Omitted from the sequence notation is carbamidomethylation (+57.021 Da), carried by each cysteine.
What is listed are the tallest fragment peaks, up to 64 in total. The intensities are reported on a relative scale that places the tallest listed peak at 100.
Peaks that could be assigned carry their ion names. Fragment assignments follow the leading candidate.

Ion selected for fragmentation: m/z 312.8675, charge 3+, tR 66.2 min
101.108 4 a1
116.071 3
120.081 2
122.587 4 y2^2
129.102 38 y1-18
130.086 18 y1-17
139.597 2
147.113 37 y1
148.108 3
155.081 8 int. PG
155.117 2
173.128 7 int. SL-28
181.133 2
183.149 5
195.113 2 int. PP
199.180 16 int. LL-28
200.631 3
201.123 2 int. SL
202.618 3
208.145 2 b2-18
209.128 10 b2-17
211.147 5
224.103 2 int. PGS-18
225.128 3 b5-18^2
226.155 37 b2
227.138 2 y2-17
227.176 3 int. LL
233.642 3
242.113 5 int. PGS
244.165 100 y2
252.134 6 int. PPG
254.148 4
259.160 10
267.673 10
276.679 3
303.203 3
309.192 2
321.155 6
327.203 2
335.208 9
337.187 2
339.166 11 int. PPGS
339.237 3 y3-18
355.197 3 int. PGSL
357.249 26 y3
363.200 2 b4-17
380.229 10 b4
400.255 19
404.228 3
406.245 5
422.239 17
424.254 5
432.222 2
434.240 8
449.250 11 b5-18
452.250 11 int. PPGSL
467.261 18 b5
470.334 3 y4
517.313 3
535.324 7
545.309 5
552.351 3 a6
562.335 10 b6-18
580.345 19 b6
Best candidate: KPPGSLLPK
Probability: 0.99
Chemical formula: C44H77N11O11 | Precursor mass error: +0.3 ppm | Intensity explained: 73% | From protein: Acyl-CoA dehydrogenase family member 11 (ACAD11, Q709F0) | Species: Homo sapiens | Measured neutral mass: 935.581 Da | Order not fixed by the main ion series: K1-P2, P3-G4

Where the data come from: Organism of origin: Homo sapiens. Protein cleavage by trypsin. Fragmentation was carried out by HCD.